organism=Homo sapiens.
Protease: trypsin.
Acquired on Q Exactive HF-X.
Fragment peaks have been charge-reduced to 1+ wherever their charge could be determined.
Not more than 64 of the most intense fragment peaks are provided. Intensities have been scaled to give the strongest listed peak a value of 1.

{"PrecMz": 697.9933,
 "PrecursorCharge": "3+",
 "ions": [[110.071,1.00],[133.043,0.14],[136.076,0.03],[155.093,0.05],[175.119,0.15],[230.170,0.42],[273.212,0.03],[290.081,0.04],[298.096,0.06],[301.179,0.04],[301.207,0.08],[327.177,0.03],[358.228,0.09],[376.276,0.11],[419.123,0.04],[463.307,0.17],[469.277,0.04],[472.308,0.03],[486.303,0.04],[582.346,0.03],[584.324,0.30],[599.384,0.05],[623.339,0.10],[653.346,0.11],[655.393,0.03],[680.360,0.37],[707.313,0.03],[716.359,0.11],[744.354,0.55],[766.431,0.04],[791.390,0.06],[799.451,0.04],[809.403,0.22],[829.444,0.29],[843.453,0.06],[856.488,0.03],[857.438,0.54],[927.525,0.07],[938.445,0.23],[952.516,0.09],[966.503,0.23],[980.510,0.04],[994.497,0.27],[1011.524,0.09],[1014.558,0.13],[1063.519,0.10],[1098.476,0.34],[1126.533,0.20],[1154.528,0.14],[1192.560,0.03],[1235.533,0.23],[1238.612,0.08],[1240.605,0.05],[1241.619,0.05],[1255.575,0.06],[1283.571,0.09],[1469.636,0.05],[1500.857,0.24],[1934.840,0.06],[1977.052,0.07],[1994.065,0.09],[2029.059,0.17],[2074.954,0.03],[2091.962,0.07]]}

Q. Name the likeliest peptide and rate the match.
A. [TMT6plex]-AGPEC[Carbamidomethyl]LHC[Carbamidomethyl]EEGC[Carbamidomethyl]SK[TMT6plex], probability 99%

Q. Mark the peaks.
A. 110.071: immonium H, 133.043: immonium C(cam), 230.170: tag ion, 273.212: a1, 290.081: EC[Carbamidomethyl] internal, 298.096: HC[Carbamidomethyl] internal, 301.207: b1, 358.228: b2, 376.276: y1, 419.123: C[Carbamidomethyl]EE internal, 463.307: y2, 584.324: b4, 623.339: y3, 680.360: y4, 716.359: a5, 744.354: b5, 791.390: y5-H2O, 809.403: y5, 829.444: a6, 857.438: b6, 938.445: y6, 966.503: a7, 994.497: b7, 1098.476: y7, 1126.533: a8, 1154.528: b8, 1235.533: y8, 1255.575: a9, 1283.571: b9, 1469.636: b11, 2091.962: prec

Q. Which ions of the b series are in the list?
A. b1, b2, b4, b5, b6, b7, b8, b9 and b11.

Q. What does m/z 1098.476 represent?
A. For m/z 1098.476, the assignment is y7: the last 7 residues (CEEGCSK), charge 1+.

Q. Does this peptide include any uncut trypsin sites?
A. No missed cleavages.